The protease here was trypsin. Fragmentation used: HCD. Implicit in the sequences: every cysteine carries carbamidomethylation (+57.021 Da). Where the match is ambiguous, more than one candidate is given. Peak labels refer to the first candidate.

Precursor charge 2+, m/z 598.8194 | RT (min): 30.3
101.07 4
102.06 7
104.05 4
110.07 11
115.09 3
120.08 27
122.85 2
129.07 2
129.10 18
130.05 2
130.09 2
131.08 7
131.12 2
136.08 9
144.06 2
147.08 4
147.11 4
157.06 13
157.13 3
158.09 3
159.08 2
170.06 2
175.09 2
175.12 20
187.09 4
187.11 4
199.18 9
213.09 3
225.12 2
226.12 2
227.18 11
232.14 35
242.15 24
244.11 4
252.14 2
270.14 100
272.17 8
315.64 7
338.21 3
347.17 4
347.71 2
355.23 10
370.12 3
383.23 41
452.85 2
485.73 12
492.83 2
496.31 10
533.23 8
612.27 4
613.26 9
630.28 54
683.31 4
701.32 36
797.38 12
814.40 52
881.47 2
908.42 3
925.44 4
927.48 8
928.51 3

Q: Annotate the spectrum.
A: 175.12 = y1, 232.14 = y2, 347.17 = y3, 533.23 = y5, 630.28 = y6, 315.64 = y6^2, 701.32 = y7, 814.40 = y8, 927.48 = y9, 157.06 = b1, 270.14 = b2, 383.23 = b3, 496.31 = b4, 158.09 = y1-NH3, 612.27 = y6-H2O, 613.26 = y6-NH3, 683.31 = y7-H2O, 797.38 = y8-NH3, 252.14 = b2-H2O, 129.07 = a1, 242.15 = a2, 355.23 = a3, 199.18 = int. LI-CO, 226.12 = int. APG, 227.18 = int. LI, 102.06 = imm E

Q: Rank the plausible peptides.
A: [Acetyl]-NLILAPGEDGR
Estimated confidence: 99%

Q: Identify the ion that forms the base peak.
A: m/z 270.14: b2, the first 2 residues (NL), charge 1+.

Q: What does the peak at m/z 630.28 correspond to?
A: m/z 630.28 = y6; the last 6 residues (PGEDGR), charge 1+.